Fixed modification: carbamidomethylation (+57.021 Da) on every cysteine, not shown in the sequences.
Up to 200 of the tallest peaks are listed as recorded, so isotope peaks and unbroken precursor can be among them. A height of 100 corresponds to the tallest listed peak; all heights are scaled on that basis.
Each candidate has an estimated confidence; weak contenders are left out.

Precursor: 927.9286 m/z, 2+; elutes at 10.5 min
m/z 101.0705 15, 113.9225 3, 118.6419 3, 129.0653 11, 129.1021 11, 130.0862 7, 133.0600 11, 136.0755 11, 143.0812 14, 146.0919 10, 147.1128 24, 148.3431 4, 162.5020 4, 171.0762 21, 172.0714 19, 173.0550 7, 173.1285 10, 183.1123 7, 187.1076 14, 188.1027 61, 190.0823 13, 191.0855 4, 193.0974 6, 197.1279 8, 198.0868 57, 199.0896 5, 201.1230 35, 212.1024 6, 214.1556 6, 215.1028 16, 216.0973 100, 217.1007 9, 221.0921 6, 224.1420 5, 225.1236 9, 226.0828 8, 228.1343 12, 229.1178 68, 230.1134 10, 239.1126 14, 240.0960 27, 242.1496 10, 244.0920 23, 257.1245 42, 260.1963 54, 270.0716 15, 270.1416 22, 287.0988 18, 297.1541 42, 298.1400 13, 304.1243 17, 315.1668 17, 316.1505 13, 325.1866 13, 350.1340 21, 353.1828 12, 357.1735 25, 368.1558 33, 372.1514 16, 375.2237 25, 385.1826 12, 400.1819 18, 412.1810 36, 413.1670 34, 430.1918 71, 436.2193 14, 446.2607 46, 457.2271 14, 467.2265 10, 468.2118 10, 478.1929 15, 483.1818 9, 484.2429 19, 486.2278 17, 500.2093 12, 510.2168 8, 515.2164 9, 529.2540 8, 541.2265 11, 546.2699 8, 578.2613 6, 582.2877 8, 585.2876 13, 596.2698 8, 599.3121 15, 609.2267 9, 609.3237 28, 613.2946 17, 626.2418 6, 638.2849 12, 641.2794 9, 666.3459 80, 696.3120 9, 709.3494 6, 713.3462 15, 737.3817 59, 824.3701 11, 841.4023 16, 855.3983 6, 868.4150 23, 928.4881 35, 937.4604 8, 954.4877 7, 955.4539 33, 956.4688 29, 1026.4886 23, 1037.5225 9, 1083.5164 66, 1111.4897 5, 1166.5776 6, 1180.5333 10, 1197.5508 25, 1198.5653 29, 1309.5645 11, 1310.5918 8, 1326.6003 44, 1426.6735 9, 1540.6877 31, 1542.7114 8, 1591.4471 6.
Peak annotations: y1 +K 147.11, y2 +L 260.20, y3 +D 375.22, y4 +A 446.26, y5 +Y 609.32, y6 +G 666.35, y7 +A 737.38, y8 +M 868.42, y9 +S 955.45, y10 +A 1026.49, y11 +G 1083.52, y12 +N 1197.55, y13 +E 1326.60, y14++ +V 713.35, y15 +D 1540.69, b2 +NT 216.10, b3 +V 315.17, b4 +D 430.19, b5 +V 529.25, y1-H2O 129.10, y1-NH3 130.09, y12-NH3 1180.53, y13-NH3 1309.56, b2-H2O 198.09, b3-H2O 297.15, b3-NH3 298.14, b4-H2O 412.18, b4-NH3 413.17, b6-NH3 641.28, a2 188.10, internal-GA-CO 101.07, internal-GA 129.07, internal-NG 172.07, internal-TV-CO 173.13, internal-TV-H2O 183.11, internal-VD-CO 187.11, internal-GY-CO 193.10, internal-TV 201.12, internal-VD 215.10, internal-GY 221.09, internal-EN-H2O 226.08, internal-VE 229.12, internal-EN 244.09, internal-TVD 316.15, internal-YAD 350.13, internal-ENGA 372.15, internal-VENG 400.18, Y immonium 136.08, b2-H2O M+1 199.09, b2 M+1 217.10
Likeliest peptide: NTVDVENGASMAGYADLK
Confidence: firm, 99%
Chemical formula: C77H123N21O30S; Calculated monoisotopic mass: 1853.8465 Da; Precursor error: -2.1 ppm; Backbone bonds with an ion: 16 of 17; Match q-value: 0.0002; Order taken from the database: N1-T2

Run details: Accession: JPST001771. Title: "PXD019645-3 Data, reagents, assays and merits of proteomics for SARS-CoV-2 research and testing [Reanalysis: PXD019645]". Sample conditions: material: cells. Enzyme: trypsin. Data were collected on Orbitrap Fusion Lumos.